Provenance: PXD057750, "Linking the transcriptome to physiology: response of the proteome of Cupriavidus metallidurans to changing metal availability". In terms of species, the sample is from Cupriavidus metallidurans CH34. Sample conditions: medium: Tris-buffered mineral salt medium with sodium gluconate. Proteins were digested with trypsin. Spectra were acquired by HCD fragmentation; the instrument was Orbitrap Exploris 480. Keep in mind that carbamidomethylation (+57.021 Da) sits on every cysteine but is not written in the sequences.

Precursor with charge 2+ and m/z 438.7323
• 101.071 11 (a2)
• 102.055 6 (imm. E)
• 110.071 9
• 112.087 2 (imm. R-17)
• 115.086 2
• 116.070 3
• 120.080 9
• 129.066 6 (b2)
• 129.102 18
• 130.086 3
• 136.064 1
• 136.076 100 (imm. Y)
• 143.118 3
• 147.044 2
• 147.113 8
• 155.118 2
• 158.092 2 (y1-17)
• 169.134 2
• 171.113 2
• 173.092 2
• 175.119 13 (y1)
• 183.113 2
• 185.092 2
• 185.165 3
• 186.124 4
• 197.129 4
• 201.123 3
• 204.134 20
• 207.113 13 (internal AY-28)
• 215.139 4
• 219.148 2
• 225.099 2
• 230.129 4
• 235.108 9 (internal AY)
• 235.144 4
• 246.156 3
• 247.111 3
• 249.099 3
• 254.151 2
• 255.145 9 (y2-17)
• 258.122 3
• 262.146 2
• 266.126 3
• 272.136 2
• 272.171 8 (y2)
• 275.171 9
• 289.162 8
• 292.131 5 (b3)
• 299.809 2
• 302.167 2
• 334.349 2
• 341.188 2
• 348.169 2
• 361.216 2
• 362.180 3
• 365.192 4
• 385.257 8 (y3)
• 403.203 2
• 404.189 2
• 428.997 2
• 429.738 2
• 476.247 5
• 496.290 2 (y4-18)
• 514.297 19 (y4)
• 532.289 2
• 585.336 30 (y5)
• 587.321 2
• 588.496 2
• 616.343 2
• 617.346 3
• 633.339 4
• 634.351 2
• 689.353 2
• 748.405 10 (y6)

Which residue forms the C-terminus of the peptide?
The residue is arginine (R).

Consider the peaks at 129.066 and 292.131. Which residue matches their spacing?
gap=163.065; residue=tyrosine (Y); residue mass=163.063

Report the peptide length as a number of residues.
8 residues.

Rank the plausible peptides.
1. GAYAELPR (99%)

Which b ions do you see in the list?
b2 and b3.

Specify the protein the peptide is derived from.
SoxAX cytochrome complex subunit A (soxA, Q1LHT4), residues 102 to 109.

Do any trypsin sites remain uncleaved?
Count: 0.

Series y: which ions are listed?
y1, y2, y3, y4, y5 and y6.